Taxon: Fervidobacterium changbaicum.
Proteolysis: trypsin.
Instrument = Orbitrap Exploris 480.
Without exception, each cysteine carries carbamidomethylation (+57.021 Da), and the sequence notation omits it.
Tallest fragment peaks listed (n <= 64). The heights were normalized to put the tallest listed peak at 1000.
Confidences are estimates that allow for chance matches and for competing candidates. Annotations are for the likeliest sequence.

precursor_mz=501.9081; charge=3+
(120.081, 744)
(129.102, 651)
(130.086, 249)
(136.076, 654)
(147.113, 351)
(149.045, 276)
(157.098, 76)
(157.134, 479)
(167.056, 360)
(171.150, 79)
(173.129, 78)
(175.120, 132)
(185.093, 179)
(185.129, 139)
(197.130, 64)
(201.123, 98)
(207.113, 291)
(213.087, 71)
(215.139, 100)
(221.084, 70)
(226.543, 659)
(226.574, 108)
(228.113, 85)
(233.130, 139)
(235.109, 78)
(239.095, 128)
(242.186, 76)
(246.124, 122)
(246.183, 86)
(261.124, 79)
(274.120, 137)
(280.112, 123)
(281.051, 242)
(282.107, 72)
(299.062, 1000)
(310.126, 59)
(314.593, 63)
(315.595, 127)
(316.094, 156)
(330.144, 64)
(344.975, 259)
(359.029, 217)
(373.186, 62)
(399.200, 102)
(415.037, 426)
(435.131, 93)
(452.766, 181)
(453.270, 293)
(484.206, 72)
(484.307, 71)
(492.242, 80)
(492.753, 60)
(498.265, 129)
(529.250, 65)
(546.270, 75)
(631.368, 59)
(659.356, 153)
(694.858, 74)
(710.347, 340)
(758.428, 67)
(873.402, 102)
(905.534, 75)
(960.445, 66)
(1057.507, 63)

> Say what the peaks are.
147.11 y1 +K, 399.20 y3 +HD, 498.27 y4 +V, 710.35 y6 +PD, 873.40 y7 +Y, 960.45 y8 +S, 1057.51 y9 +P, 529.25 y9(2+), 185.13 b2 +AL, 129.10 y1-18, 130.09 y1-17, 157.13 a2, 120.08 immonium F, 136.08 immonium Y

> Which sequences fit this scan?
1. ALFDPSYPDVHDK (confidence 99%)

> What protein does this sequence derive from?
M18 family aminopeptidase (CBS1_02125, A0ABX5QQN0), residues 326 to 338.

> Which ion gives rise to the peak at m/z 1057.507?
At m/z 1057.507 the ion is y9, which denotes the last 9 residues (PSYPDVHDK), charge 1+.

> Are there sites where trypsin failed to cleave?
No, none.